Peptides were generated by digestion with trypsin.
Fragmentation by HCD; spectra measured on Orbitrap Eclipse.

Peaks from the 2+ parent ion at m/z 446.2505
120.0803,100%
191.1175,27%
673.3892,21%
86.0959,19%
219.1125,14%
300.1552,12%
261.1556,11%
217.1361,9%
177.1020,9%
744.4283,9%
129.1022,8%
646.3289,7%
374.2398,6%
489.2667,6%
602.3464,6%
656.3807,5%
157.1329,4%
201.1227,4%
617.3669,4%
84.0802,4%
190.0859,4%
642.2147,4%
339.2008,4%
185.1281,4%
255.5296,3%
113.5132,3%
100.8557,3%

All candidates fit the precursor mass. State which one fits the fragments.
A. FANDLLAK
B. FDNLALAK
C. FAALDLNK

It's C: FAALDLNK. Looking at matched b and y ions, we get 3 for A, 1 for B and 7 for C.

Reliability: near certain
Ions assigned: [(120.0803, "immonium F"), (191.1175, "a_2"), (673.3892, "y_6"), (86.0959, "immonium L/I"), (219.1125, "b_2"), (300.1552, "int ALD"), (261.1556, "y_2"), (744.4283, "y_7"), (129.1022, "y_1-H2O"), (374.2398, "y_3"), (489.2667, "y_4"), (602.3464, "y_5"), (157.1329, "int AL-CO"), (84.0802, "immonium K-NH3"), (185.1281, "int AL")]